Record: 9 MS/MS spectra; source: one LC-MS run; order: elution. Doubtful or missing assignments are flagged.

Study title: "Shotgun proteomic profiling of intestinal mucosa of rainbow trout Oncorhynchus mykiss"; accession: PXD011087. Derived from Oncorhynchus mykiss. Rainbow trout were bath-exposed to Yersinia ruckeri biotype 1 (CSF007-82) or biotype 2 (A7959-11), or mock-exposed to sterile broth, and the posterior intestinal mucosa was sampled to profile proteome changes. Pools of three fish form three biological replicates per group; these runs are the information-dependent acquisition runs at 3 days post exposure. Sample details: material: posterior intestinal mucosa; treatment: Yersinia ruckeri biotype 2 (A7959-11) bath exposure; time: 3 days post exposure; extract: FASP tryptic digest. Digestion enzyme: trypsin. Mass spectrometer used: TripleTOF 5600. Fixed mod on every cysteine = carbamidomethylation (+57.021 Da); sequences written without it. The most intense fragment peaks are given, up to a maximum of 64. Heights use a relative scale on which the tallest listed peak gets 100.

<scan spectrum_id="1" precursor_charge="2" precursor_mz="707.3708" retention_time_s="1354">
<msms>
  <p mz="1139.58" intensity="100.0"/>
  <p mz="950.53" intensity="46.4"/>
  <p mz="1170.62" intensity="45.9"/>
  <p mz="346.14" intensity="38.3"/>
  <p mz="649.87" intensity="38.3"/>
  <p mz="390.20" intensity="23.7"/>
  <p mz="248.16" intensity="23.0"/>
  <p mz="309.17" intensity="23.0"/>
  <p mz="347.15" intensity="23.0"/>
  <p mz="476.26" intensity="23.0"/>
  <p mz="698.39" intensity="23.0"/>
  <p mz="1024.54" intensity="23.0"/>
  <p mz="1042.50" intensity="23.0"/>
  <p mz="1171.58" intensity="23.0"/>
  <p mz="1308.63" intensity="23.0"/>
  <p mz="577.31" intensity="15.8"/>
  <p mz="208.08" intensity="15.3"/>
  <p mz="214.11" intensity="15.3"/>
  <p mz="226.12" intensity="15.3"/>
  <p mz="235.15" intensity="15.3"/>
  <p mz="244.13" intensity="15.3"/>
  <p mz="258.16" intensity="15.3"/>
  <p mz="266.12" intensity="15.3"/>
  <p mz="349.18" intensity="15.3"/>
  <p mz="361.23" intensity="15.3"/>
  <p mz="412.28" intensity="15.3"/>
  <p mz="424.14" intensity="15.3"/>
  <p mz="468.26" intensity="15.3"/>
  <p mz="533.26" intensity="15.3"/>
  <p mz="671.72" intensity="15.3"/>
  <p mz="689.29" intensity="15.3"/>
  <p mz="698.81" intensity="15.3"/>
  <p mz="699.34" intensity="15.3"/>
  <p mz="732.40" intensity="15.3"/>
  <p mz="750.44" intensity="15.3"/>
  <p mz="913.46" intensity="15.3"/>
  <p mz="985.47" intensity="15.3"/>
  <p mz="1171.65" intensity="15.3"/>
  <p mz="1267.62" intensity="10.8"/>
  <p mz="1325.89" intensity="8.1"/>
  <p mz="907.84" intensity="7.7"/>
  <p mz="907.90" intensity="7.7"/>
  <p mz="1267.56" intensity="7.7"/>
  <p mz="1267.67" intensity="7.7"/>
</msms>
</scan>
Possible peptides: no confident match
Neutral mass: 1412.727 Da

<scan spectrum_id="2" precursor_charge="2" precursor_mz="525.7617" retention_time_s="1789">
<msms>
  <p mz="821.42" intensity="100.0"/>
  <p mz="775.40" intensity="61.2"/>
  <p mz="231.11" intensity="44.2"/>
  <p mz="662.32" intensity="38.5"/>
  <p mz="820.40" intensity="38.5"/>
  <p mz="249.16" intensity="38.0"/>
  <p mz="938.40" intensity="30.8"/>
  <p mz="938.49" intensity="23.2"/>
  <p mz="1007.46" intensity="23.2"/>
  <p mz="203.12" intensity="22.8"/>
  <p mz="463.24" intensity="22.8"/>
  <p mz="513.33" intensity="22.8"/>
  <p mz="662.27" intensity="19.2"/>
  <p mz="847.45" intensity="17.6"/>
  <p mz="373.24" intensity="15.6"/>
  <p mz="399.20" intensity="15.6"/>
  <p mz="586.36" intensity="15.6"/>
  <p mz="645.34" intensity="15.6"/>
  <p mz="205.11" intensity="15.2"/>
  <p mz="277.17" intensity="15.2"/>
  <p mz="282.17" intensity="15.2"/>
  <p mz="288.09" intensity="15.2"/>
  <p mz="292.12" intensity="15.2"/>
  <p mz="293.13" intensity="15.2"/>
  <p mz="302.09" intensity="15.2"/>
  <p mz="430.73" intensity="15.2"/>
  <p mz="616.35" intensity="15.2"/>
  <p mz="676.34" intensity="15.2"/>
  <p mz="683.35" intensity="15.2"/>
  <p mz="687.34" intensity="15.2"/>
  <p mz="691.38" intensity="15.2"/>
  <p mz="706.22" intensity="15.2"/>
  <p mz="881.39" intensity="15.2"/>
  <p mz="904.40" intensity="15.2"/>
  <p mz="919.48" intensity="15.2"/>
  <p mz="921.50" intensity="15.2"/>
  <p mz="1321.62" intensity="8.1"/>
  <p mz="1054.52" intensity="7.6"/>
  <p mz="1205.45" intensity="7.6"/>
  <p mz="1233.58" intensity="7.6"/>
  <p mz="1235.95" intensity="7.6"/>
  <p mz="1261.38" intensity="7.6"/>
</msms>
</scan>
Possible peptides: no peptide assigned
Neutral mass: 1049.509 Da

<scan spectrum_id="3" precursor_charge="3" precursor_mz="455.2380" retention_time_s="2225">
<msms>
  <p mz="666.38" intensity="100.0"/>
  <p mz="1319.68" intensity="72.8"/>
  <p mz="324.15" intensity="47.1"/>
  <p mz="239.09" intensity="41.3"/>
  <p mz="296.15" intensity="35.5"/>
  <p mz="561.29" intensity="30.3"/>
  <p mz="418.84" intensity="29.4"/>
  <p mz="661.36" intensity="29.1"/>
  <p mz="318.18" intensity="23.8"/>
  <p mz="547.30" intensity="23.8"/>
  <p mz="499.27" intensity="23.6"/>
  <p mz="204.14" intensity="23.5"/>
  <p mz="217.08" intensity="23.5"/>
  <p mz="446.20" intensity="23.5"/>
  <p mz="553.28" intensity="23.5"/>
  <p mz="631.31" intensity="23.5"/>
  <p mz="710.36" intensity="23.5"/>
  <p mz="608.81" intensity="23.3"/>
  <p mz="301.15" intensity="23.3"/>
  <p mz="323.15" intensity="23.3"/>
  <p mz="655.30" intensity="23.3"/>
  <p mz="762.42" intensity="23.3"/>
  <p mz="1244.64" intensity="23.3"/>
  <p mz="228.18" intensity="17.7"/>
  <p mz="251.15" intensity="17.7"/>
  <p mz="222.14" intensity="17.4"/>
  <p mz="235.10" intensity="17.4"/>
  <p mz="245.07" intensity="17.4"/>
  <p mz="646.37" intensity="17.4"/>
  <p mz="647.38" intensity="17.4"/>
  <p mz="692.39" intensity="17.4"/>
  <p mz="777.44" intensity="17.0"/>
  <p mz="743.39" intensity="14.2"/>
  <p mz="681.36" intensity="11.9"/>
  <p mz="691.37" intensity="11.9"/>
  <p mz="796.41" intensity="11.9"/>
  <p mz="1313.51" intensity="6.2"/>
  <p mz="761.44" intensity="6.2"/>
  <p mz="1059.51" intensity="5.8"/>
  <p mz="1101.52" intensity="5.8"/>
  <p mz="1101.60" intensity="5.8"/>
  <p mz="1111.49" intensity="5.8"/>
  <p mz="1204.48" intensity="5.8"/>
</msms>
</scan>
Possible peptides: unknown
Neutral mass: 1362.692 Da

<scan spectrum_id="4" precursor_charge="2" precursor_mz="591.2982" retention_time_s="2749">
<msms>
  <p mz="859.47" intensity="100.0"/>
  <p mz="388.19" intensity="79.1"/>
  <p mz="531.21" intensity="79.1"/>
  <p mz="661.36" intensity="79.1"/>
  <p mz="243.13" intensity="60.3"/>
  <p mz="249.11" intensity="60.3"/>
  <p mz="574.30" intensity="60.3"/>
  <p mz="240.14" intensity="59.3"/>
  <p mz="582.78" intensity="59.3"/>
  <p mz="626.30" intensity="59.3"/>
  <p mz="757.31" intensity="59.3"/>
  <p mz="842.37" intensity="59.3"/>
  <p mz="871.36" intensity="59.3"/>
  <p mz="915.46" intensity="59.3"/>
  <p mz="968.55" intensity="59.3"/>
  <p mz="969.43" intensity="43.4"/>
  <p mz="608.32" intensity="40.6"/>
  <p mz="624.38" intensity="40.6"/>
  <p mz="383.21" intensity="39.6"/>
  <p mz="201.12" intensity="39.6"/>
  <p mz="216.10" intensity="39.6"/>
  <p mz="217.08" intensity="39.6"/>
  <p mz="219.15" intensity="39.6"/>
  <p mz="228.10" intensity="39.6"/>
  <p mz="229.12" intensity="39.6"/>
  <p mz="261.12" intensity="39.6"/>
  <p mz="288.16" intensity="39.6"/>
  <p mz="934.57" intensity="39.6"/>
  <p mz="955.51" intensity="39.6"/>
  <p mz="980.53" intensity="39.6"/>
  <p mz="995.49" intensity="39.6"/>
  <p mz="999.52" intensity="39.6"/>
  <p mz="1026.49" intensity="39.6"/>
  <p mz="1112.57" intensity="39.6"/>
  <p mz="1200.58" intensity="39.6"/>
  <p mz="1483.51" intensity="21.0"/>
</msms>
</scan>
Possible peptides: unknown
Neutral mass: 1180.582 Da

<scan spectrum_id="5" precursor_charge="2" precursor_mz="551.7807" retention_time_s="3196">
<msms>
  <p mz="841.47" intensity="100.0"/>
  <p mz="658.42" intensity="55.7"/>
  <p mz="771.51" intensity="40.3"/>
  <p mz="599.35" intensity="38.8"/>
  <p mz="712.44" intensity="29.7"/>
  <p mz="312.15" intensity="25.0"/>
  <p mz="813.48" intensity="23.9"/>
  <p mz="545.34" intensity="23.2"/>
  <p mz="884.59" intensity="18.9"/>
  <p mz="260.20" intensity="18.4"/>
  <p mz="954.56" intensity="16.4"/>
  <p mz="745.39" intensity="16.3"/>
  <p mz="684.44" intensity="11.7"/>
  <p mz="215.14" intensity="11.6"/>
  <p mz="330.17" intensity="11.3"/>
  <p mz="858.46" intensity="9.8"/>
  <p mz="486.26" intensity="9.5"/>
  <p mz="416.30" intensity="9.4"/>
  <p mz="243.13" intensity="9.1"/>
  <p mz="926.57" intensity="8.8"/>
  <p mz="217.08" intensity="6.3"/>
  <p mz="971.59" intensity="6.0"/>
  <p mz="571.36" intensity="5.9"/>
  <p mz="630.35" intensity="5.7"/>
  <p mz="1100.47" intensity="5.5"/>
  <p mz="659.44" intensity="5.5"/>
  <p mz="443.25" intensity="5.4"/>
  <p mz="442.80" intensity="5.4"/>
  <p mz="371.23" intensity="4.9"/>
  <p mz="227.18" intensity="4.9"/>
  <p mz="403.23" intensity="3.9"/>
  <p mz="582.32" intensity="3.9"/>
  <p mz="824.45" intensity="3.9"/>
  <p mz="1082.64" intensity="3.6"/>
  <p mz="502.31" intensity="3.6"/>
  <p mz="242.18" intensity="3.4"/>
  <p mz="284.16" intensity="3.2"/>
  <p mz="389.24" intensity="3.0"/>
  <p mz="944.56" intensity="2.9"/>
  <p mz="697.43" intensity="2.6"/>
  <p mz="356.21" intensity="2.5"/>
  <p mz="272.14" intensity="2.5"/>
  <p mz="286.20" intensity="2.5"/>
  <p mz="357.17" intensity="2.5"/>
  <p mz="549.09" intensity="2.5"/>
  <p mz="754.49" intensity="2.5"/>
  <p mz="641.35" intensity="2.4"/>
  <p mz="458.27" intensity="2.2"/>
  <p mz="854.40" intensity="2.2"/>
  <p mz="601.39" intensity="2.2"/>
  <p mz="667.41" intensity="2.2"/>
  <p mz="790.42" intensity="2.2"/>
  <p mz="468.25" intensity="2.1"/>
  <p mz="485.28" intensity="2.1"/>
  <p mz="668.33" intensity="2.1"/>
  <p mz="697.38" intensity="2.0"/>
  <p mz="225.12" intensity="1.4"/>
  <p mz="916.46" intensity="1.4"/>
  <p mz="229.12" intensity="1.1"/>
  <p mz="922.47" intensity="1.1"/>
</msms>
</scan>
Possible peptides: no peptide assigned
Neutral mass: 1101.547 Da

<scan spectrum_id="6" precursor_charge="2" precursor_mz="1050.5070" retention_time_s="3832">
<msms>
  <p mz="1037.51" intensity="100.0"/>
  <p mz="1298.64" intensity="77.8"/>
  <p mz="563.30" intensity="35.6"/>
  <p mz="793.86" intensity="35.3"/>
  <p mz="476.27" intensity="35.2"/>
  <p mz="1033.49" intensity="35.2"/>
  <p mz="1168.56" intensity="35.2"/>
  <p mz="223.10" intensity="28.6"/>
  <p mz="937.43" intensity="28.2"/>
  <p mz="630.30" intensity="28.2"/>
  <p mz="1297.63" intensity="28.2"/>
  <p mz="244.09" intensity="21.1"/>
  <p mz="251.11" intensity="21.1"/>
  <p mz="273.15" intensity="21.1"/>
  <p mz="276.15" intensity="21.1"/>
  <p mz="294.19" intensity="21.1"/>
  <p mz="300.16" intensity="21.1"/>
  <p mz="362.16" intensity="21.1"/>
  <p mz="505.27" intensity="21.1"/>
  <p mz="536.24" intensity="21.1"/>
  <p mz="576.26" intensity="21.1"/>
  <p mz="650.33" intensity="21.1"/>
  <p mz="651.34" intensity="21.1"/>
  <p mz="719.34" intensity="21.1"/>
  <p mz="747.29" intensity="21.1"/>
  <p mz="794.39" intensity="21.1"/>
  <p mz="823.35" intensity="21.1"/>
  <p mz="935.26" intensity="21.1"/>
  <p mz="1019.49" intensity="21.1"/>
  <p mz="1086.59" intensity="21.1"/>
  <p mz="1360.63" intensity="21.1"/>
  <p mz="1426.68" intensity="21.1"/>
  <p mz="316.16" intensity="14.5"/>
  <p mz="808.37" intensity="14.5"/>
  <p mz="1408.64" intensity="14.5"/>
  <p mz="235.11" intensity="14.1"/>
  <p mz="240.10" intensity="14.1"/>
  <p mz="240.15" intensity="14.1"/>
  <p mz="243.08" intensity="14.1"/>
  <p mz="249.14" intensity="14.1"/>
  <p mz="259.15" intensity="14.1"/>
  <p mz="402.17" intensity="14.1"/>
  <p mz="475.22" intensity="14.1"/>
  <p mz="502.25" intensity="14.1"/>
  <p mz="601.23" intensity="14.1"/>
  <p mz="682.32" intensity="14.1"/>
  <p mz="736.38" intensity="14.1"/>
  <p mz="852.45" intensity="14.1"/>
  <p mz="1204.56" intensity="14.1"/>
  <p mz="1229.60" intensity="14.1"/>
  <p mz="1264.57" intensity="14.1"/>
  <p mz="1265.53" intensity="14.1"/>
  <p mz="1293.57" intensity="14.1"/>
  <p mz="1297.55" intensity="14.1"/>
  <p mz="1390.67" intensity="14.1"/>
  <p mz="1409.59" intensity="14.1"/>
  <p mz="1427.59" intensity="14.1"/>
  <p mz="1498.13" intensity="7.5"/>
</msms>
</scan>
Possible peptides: unassigned
Neutral mass: 2098.999 Da

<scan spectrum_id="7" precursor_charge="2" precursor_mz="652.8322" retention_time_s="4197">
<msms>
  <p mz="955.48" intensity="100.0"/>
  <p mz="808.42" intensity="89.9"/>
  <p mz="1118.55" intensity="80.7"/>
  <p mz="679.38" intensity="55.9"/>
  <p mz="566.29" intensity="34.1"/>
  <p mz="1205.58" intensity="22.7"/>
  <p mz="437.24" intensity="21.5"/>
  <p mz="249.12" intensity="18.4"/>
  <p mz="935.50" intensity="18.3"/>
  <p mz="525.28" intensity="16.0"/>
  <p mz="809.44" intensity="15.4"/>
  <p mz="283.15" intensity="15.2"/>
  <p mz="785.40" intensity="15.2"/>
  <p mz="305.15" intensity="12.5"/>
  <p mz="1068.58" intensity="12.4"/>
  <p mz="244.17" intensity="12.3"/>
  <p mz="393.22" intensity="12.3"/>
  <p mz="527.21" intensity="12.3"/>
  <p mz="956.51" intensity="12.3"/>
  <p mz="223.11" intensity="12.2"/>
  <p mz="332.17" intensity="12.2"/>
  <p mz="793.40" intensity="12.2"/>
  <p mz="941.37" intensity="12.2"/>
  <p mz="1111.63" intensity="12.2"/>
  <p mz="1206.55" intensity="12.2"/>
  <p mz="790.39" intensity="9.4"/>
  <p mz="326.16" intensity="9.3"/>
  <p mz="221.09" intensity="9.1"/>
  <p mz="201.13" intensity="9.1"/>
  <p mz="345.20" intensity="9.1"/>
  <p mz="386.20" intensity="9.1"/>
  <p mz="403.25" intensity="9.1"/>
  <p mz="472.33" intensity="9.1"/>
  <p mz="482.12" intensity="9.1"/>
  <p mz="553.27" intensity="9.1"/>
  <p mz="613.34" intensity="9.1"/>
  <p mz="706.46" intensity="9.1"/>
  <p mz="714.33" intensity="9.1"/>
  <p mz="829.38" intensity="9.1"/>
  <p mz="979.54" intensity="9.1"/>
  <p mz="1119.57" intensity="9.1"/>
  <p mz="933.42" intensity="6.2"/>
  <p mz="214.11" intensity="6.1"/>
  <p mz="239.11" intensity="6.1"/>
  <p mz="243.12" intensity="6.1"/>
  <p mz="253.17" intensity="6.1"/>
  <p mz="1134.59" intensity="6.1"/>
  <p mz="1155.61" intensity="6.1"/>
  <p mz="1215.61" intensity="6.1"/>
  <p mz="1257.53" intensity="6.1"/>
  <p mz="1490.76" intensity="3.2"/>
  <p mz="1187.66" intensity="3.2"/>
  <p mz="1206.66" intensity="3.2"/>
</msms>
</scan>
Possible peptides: {"VSYFEIYLDR": "99%"}
Intensity explained: 42%
Neutral mass: 1303.650 Da
Annotated peaks: 386.20 -> y3-NH3, 527.21 -> int SYFE, 553.27 -> int YFEI, 566.29 -> y4, 808.42 -> y6, 955.48 -> y7, 1118.55 -> y8, 1205.58 -> y9

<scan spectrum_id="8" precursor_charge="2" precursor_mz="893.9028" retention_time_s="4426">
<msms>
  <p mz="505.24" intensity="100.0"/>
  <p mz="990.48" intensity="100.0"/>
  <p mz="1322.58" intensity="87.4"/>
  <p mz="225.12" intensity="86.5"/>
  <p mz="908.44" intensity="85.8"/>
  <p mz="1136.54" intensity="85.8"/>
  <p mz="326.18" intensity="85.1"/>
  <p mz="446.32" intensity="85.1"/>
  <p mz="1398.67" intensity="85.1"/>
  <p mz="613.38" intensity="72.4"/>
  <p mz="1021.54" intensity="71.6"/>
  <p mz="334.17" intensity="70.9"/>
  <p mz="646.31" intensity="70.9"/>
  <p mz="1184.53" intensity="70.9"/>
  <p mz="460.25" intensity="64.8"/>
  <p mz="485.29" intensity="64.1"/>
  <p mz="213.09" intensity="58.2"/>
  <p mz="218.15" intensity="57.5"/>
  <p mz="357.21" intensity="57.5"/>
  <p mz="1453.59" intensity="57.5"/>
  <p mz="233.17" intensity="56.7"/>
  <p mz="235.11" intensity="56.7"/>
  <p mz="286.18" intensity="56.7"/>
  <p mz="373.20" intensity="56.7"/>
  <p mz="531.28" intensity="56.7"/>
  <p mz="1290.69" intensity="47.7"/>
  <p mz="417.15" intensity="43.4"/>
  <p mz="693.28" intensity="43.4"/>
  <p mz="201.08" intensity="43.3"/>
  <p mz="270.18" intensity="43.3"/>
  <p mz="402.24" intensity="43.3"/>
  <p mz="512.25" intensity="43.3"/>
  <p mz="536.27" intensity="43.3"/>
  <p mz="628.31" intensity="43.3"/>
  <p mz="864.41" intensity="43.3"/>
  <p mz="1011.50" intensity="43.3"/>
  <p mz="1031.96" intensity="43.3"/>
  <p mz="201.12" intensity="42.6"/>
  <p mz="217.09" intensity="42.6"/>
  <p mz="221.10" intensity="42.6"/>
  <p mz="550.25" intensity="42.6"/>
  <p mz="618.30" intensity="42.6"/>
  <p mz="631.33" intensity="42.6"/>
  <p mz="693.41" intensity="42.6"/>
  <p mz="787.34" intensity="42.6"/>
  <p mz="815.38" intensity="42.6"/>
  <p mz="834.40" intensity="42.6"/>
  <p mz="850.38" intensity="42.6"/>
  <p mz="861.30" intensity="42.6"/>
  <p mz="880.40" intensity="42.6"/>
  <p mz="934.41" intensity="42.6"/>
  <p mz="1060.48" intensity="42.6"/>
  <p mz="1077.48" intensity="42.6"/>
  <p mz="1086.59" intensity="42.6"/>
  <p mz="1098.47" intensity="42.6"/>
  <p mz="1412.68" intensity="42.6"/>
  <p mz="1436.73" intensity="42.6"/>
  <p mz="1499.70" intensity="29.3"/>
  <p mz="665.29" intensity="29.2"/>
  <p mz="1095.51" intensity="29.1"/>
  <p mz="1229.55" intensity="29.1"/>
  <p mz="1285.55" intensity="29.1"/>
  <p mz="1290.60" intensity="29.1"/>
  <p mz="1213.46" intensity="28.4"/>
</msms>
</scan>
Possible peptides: {"DSWDFDLYVDELNR": "80%"}
Neutral mass: 1785.791 Da
Annotated peaks: 402.24 -> y3, 531.28 -> y4, 628.31 -> y5-H2O, 646.31 -> y5, 908.44 -> y7, 1021.54 -> y8, 1398.67 -> y11

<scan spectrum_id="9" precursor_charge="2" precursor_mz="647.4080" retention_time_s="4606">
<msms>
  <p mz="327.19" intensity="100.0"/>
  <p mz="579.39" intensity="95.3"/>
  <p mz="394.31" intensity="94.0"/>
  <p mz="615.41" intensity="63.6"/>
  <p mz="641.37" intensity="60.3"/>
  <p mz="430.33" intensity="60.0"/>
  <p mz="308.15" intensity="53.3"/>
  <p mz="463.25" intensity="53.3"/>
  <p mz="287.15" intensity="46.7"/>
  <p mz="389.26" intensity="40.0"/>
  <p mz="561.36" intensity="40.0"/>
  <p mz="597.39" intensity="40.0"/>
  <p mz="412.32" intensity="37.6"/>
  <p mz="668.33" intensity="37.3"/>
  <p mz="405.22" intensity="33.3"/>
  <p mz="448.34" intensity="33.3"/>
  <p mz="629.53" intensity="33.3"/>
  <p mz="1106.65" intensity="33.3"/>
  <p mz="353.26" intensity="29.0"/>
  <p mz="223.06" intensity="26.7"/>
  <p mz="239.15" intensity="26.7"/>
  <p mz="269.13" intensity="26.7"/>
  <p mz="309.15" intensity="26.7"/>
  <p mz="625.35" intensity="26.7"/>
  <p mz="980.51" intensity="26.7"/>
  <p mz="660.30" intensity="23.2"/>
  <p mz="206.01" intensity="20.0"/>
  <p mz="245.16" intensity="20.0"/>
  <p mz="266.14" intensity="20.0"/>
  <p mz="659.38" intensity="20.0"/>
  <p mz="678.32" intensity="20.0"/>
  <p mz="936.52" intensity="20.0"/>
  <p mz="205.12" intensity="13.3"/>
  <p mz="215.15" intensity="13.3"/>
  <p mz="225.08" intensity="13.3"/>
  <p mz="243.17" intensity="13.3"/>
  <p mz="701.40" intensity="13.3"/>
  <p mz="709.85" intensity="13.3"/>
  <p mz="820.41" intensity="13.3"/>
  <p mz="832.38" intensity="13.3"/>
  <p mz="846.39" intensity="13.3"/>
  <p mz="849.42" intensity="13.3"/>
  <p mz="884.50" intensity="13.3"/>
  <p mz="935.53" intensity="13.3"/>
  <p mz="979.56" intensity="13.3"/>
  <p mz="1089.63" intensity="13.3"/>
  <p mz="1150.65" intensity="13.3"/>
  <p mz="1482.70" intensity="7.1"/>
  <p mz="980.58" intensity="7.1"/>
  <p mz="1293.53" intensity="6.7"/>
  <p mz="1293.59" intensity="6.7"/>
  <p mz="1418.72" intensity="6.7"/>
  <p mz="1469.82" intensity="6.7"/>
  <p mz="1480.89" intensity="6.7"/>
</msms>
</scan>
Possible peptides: unidentified
Neutral mass: 1292.801 Da